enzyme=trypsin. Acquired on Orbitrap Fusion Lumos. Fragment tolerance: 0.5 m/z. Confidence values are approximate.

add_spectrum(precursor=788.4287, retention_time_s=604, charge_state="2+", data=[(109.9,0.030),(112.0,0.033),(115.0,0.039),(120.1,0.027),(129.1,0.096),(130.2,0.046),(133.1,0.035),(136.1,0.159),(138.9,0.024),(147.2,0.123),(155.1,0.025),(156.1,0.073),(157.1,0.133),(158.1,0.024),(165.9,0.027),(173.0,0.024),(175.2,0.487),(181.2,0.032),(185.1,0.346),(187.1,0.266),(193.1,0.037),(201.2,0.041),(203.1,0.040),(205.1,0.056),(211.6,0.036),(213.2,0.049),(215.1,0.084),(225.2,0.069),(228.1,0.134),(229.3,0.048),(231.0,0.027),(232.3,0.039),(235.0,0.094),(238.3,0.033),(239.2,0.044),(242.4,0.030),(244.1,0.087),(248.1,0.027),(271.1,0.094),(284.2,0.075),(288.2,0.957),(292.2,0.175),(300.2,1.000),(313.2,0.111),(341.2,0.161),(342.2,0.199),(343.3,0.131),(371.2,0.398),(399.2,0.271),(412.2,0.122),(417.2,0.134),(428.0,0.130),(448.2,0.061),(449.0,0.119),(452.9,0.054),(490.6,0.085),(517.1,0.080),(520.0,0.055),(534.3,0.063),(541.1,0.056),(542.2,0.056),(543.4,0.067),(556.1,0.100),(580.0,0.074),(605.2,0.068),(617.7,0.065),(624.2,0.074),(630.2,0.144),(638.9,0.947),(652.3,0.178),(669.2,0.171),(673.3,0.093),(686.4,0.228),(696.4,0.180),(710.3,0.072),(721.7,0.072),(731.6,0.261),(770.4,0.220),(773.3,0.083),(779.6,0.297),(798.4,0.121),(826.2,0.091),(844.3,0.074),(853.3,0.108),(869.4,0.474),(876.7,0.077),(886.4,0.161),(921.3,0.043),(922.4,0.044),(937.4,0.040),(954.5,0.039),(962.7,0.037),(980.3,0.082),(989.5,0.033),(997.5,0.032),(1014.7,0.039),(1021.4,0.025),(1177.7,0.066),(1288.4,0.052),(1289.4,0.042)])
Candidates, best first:
  LADVYQAELRELR 0.99
Precursor error: +0.8 ppm
Bonds covered: 9 of 12
Neutral mass: 1574.843 Da
Ion assignments: 136.1 -> imm Y | 157.1 -> a2 or y1-H2O | 175.2 -> y1 | 185.1 -> b2 | 271.1 -> y2-NH3 | 288.2 -> y2 | 300.2 -> b3 | 371.2 -> a4 | 399.2 -> b4 | 417.2 -> y3 | 534.3 -> a5 | 638.9 -> y10++ | 673.3 -> b6-NH3 | 686.4 -> y5 | 696.4 -> y11++ | 779.6 -> parent-H2O++ | 798.4 -> y6-NH3 | 886.4 -> y7 | 997.5 -> y8-NH3 | 1014.7 -> y8 | 1177.7 -> y9